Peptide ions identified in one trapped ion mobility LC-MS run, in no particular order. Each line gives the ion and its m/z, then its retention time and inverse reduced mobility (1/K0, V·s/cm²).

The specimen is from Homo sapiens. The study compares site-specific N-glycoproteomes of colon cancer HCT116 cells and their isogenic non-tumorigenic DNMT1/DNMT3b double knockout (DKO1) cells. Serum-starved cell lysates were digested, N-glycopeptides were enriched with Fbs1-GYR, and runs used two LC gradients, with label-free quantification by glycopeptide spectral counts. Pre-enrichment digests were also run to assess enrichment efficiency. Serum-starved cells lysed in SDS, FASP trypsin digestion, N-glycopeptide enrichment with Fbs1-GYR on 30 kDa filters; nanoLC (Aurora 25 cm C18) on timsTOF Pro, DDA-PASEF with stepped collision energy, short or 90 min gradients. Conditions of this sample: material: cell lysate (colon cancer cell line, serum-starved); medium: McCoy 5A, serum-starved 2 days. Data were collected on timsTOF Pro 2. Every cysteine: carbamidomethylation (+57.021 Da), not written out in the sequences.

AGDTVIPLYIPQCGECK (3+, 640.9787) RT 38.4 min; 1/K0 = 0.851
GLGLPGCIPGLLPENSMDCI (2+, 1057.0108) RT 51.3 min; 1/K0 = 1.206
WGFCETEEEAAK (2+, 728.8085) RT 25.1 min; 1/K0 = 1.021
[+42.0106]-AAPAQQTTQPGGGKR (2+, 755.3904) RT 9.0 min; 1/K0 = 1.023
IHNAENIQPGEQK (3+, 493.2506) RT 8.4 min; 1/K0 = 0.804
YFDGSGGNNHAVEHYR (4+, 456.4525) RT 11.8 min; 1/K0 = 0.787
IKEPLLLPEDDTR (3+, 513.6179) RT 27.3 min; 1/K0 = 0.768
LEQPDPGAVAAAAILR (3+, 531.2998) RT 39.0 min; 1/K0 = 0.896
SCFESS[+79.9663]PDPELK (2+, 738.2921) RT 24.1 min; 1/K0 = 1.001
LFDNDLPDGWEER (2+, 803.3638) RT 37.2 min; 1/K0 = 1.034
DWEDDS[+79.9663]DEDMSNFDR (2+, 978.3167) RT 34.0 min; 1/K0 = 1.093
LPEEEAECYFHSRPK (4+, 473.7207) RT 21.1 min; 1/K0 = 0.740
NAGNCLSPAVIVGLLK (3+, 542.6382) RT 47.9 min; 1/K0 = 0.852
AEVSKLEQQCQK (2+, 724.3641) RT 8.3 min; 1/K0 = 1.009
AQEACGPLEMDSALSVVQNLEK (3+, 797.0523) RT 48.3 min; 1/K0 = 1.057
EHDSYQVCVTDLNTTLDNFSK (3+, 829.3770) RT 38.3 min; 1/K0 = 0.947
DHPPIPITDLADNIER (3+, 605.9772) RT 37.6 min; 1/K0 = 0.818
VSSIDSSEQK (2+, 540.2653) RT 5.9 min; 1/K0 = 0.864
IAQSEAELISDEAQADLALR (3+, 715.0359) RT 41.5 min; 1/K0 = 0.966
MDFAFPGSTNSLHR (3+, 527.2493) RT 30.2 min; 1/K0 = 0.877
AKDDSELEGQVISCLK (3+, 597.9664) RT 28.3 min; 1/K0 = 0.896
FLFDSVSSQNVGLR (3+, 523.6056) RT 38.9 min; 1/K0 = 0.820
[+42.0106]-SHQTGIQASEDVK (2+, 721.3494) RT 13.4 min; 1/K0 = 1.002
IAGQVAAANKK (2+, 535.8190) RT 2.2 min; 1/K0 = 0.882
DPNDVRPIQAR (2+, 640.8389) RT 11.8 min; 1/K0 = 0.953
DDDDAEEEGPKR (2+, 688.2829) RT 2.7 min; 1/K0 = 0.932
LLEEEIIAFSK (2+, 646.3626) RT 39.8 min; 1/K0 = 0.968
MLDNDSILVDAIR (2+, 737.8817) RT 40.1 min; 1/K0 = 1.026
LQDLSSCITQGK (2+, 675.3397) RT 22.0 min; 1/K0 = 0.980
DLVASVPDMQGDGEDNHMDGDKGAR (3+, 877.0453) RT 25.3 min; 1/K0 = 0.987
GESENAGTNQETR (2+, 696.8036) RT 2.2 min; 1/K0 = 0.922
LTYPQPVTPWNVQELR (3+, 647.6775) RT 41.2 min; 1/K0 = 0.840